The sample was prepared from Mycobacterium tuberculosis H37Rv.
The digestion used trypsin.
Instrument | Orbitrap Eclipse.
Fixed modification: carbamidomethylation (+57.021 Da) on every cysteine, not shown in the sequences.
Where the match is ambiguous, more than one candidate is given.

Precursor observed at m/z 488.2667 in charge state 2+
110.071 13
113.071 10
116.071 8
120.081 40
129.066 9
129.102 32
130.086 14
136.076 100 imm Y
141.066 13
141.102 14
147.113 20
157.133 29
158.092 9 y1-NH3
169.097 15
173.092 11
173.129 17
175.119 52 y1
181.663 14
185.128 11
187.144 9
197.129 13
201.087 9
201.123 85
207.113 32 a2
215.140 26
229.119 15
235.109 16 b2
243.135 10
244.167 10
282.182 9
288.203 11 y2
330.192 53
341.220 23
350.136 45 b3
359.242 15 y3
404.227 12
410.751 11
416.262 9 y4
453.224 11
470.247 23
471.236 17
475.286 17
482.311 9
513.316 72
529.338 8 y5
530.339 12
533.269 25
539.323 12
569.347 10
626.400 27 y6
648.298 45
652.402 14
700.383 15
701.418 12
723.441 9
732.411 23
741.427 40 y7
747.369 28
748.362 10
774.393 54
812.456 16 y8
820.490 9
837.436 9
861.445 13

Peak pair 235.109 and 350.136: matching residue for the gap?
Observed difference: 115.027. Matching residue: aspartate (D). Residue mass: 115.027.

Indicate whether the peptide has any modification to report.
None to report.

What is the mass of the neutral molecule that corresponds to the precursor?
The m/z less the proton mass (1.00728), all multiplied by 2, is 974.519 Da.

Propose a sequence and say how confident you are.
1. YADPLGALR | 99%

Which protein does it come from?
Transcriptional regulator Rv0485 (Rv0485, P9WKV1), residues 412 to 420.

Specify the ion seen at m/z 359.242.
The peak at m/z 359.242 is y3: the last 3 residues (ALR), charge 1+.

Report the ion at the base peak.
The signal at m/z 136.076 corresponds to imm Y, namely the immonium ion of tyrosine.

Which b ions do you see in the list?
b2 and b3.